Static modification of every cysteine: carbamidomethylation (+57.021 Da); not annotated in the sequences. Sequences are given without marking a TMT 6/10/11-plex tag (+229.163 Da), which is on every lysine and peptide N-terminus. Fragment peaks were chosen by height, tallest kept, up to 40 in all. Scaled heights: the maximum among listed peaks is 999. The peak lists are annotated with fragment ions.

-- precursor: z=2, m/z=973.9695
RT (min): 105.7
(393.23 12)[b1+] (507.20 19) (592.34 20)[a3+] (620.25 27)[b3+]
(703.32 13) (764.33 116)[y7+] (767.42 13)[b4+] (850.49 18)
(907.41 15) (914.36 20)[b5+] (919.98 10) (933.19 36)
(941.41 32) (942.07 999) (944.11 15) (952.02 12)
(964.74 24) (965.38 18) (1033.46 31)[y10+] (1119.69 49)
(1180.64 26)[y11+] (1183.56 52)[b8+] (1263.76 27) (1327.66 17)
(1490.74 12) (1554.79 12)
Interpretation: YNIM[Oxidation]FGPDICGTGTR, probability 90%
Mods: oxidation on M4
Precursor error: +0.8 ppm
Bond coverage: 5 of 14
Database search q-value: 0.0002
Protein match: Calnexin 1 (PAPYR_8154, A0ABQ8UFE8)
Residues: 167-181
Taxon: Paratrimastix pyriformis
Measured neutral mass: 1945.924 Da
Order not shown by the fragments: N2-I3, G6-D8, I9-R15

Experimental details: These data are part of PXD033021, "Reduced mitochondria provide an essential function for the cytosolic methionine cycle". In terms of species, the sample is from Paratrimastix pyriformis. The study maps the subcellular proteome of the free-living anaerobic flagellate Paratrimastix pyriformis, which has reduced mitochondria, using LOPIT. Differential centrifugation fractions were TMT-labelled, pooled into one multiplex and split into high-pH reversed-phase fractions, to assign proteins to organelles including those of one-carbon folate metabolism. Sample conditions: material: cells; tmt channels: differential centrifugation subcellular fractions (LOPIT). Proteolysis: trypsin. Fragmentation by CID; spectra measured on Orbitrap Fusion. MS2 resolution: low (0.5 m/z tolerance).